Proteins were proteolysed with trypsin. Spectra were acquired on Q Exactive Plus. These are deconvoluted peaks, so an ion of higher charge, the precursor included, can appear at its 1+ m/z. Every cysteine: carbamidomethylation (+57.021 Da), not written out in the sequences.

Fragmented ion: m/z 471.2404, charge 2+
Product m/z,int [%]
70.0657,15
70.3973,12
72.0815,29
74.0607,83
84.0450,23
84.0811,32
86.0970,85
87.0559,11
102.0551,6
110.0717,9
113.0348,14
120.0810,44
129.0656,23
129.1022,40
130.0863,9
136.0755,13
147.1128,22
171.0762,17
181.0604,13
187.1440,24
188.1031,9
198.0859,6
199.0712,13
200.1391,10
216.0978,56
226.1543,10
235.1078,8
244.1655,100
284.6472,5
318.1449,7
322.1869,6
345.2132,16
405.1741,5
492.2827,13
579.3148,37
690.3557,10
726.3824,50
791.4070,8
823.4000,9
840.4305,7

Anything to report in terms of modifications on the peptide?
Modifications to report: none.

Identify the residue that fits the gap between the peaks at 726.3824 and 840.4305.
The gap is 114.0481, which matches asparagine (N), residue mass 114.0429.

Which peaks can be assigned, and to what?
y1 +K = 147.1128, y2 +P = 244.1655, y3 +T = 345.2132, y4 +F = 492.2827, y5 +S = 579.3148, y6 +F = 726.3824, y7 +N = 840.4305, b2 +TN = 216.0978, y1-H2O = 129.1022, y1-NH3 = 130.0863, y2-H2O = 226.1543, y7-NH3 = 823.4000, b2-H2O = 198.0859, b2-NH3 = 199.0712, a1 = 74.0607, a2 = 188.1031, internal-FS = 235.1078, imm(P) = 70.0657, imm(K-NH3) = 84.0811, imm(N) = 87.0559, imm(F) = 120.0810

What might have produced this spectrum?
TNFSFTPK
Match confidence: 0.99

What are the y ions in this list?
y1, y2, y3, y4, y5, y6 and y7.

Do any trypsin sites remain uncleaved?
The peptide contains none.

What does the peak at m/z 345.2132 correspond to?
That's y3 at m/z 345.2132, in other words the last 3 residues (TPK), charge 1+.